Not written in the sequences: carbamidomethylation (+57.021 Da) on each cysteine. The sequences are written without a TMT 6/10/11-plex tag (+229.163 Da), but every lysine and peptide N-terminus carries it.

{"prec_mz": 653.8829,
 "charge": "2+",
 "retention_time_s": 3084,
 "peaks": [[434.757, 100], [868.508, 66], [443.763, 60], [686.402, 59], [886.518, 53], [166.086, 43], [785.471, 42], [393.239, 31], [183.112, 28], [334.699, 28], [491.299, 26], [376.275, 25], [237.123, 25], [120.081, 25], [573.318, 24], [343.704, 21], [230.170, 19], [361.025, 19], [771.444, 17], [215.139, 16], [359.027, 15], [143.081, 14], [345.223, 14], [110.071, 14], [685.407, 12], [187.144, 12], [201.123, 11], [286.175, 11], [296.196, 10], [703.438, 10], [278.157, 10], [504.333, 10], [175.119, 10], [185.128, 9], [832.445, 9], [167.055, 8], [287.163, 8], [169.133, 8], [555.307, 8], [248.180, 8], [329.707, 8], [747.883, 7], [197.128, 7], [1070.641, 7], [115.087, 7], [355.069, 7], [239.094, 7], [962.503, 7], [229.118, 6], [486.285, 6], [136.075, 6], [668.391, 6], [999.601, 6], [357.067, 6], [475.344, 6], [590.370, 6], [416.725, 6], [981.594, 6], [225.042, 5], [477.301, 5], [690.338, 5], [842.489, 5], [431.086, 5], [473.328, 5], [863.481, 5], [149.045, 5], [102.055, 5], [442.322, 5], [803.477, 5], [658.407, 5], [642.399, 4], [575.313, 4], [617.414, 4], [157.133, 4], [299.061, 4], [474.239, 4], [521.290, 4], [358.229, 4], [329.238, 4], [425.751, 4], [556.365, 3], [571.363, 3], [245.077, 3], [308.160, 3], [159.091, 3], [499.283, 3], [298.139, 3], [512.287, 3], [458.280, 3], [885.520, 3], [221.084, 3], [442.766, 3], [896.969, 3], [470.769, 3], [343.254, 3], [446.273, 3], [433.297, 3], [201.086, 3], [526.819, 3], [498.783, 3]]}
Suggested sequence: QQSIVTIAAF - 0.99
Calculated mass: 1305.7495 Da | Bonds covered: 9 of 9 | Taxon: Oceanidesulfovibrio marinus | Neutral mass: 1305.751 Da | Termini: one end was not made by the enzyme | Stretches of unproven order: none
Fragment annotation: 120.08 [F immonium]; 166.09 [y1]; 230.17 [whole tag]; 237.12 [y2]; 286.18 [int. TIA]; 308.16 [y3]; 358.23 [b1]; 486.29 [b2]; 555.31 [b3-H2O]; 573.32 [b3]; 658.41 [a4]; 668.39 [b4-H2O]; 686.40 [b4]; 785.47 [b5]; 868.51 [b6-H2O]; 886.52 [b6]; 981.59 [b7-H2O]; 999.60 [b7]; 1070.64 [b8]

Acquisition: Sample: Oceanidesulfovibrio marinus. Conditions of this sample: run type: fraction series; strain: CS1; material: cells. For digestion, trypsin was used. For these measurements the instrument was Q Exactive Plus and fragmentation was done by HCD.